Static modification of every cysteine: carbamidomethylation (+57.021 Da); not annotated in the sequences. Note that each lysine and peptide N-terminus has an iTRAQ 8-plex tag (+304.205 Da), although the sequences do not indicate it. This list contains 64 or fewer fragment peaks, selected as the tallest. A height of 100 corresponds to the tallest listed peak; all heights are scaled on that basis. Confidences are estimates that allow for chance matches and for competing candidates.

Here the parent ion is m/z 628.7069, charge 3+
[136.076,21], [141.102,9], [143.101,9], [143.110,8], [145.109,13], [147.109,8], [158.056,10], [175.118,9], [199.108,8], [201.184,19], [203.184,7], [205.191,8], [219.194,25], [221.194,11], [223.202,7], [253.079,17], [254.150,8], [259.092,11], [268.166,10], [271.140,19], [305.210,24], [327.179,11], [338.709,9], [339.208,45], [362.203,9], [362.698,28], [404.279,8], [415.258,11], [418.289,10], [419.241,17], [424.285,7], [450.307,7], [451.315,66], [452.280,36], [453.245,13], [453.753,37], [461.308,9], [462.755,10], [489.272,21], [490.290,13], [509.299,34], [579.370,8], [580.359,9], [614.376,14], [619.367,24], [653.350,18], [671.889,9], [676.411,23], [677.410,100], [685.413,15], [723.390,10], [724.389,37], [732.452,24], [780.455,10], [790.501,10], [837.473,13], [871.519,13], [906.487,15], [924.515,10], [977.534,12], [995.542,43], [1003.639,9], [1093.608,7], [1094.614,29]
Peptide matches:
1. ANYALSAVIPEK (high, 99%)
Modifications: only the fixed ones; Calculated mass: 1883.0978 Da; Backbone bonds with an ion: 10 of 11; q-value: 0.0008; Source protein: Xaa-Pro aminopeptidase (PHATRDRAFT_11174, B7FVG8); Organism: Phaeodactylum tricornutum; Precursor neutral mass: 1883.099 Da; Order taken from the database: A1-N2
What each peak is:
y1	451.315
y2	580.359
y3	677.410
y3^2	339.208
y4	790.501
b2	490.290
b3	653.350
b4	724.389
b5	837.473
b6	924.515
b7	995.542
b8	1094.614
b6-H2O	906.487
b7-H2O	977.534
imm(Y)	136.076
cleaved tag	305.210

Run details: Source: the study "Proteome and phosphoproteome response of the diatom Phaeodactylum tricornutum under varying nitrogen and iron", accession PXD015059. The sample analysed here came from Phaeodactylum tricornutum. Experimental condition: material: cells. The proteins had been digested by trypsin. Measured on LTQ Orbitrap Velos.